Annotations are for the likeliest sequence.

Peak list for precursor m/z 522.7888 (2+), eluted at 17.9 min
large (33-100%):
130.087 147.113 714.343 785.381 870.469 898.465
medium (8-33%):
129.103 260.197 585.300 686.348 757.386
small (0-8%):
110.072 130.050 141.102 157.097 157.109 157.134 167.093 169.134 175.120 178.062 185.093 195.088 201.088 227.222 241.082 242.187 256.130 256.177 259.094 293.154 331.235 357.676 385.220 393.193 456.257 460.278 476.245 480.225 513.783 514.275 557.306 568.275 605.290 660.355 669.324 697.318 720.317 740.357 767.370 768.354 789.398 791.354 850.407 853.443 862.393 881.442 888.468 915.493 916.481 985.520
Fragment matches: 147.113 = y1, 260.197 = y2, 331.235 = y3, 460.278 = y4, 660.355 = y6, 789.398 = y7, 888.468 = y8, 256.177 = b2, 385.220 = b3, 456.257 = b4, 585.300 = b5, 293.154 = b5++, 714.343 = b6, 357.676 = b6++, 785.381 = b7, 393.193 = b7++, 898.465 = b8, 129.103 = y1-H2O, 130.087 = y1-NH3, 242.187 = y2-H2O, 568.275 = b5-NH3, 697.318 = b6-NH3, 767.370 = b7-H2O, 768.354 = b7-NH3, 881.442 = b8-NH3, 557.306 = a5, 686.348 = a6, 757.386 = a7, 870.469 = a8, 513.783 = p-H2O++, 514.275 = p-NH3++, 201.088 = int(EA), 241.082 = int(EE-H2O), 259.094 = int(EE)
First choice: RVEAEEAIK, 99%
Mods: none; Chemical formula: C44H77N13O16; Calculated mass: 1043.5611 Da; Explained intensity: 89%; Bond coverage: 8 of 8; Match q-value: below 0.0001; Measured neutral mass: 1043.563 Da; Order not fixed by the main ion series: none
Apparently also in the isolation window: SPAADESVDR, charge 2, m/z 523.74; its peaks: 175.120 = y1, 185.093 = b2, 256.130 = b3, 476.245 = y4, 605.290 = y5, 720.317 = y6, 791.354 = y7, 862.393 = y8

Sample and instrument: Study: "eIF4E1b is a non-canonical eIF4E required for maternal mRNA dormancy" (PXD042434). The sample was taken from Danio rerio. The protein sample was treated with trypsin for digestion. Fragmentation = HCD.